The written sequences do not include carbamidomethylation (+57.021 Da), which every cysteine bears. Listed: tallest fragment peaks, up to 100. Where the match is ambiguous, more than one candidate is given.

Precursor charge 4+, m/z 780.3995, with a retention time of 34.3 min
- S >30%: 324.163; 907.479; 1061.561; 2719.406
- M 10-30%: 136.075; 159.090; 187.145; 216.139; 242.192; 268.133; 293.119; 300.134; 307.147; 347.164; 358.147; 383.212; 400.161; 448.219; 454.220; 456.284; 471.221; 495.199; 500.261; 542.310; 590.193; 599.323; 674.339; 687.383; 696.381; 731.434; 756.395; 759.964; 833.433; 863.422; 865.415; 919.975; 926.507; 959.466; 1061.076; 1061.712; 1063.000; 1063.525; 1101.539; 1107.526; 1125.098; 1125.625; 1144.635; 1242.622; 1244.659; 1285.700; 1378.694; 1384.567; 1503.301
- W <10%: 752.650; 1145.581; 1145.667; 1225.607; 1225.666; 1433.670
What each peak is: y3 +DGR at 347.164 | y4 +T at 448.219 | y11 at 1144.635 | y16 2+ at 833.433 | y22 2+ at 1125.098 | y26 at 2719.406 | b5 at 400.161 | int(PEMLK) at 599.323 | imm(Y) at 136.075
Potential peptides:
1. GGPGMPEMLKPSSALMGYGLGKDVALLTDGR - 60%
2. none of these - 40%

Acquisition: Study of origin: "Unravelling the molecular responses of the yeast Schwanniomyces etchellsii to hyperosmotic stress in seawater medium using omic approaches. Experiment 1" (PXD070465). The sample: organism: Schwanniomyces etchellsii; strain: CECT 11406; material: yeast cells. Cleaved with trypsin. Data acquired on TripleTOF 6600+.